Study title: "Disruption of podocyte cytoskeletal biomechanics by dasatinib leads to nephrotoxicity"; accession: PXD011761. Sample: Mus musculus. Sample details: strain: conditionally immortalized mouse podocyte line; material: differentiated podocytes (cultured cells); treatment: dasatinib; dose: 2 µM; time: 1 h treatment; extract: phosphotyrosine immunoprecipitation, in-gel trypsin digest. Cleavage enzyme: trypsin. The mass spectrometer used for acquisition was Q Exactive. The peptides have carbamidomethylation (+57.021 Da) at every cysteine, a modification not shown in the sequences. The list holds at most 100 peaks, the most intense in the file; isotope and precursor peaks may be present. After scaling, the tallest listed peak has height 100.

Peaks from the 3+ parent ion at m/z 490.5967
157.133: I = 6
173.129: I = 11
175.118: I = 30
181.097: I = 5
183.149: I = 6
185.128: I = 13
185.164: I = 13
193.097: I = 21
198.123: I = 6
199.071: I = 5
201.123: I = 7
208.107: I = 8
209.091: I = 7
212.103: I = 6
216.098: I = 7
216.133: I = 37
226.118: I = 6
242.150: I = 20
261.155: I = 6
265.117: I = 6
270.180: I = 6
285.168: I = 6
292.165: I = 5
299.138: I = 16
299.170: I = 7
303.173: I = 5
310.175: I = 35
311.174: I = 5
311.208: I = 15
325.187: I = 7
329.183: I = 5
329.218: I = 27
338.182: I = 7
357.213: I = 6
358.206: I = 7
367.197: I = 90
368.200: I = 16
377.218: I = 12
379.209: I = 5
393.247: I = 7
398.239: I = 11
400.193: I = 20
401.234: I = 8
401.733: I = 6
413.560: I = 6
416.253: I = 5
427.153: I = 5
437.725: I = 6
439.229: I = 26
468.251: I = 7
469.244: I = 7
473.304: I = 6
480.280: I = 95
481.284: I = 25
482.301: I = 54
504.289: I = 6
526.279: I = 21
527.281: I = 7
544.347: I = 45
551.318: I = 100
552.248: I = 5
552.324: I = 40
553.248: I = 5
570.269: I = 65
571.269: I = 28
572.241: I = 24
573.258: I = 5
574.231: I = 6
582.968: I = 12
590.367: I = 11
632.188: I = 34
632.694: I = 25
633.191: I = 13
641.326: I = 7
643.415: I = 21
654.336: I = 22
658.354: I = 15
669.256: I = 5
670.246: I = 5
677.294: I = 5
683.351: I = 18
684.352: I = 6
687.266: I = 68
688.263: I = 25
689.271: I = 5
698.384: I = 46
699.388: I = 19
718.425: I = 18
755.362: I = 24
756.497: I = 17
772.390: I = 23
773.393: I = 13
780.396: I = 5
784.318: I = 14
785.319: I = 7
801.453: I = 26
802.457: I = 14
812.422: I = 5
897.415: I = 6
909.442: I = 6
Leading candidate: SKLSQNNFALGYK
Confidence in the match: near certain
PTMs: none
Formula: C66H104N18O20
Monoisotopic mass: 1468.7674 Da
Precursor mass error: +0.6 ppm
Backbone bonds with an ion: 9 of 12
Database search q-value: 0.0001
Protein: Non-selective voltage-gated ion channel VDAC3 (Vdac3, Q60931)
Residues: 162-174
Protein's organism: Mus musculus
Stretches of unproven order: S1-K2, Q5-N6, Y12-K13
Labelled peaks: 551.318 [y5] | 480.280 [y4] | 367.197 [y3] | 698.384 [y6] | 552.324 [y5 M+1] | 216.133 [b2] | 310.175 [y2] | 329.218 [b3] | 481.284 [y4 M+1] | 755.362 [b7-17] | 772.390 [b7] | 242.150 [internal-ALG] | 699.388 [y6 M+1] | 683.351 [y12-17^2] | 368.200 [y3 M+1] | 311.208 [b3-18] | 658.354 [b6] | 773.393 [b7 M+1] | 398.239 [b4-18] | 641.326 [b6-17] | 909.442 [y8-17] | 198.123 [b2-18] | 292.165 [y2-18] | 812.422 [y7] | 329.183 [internal-LSQ] | 416.253 [b4]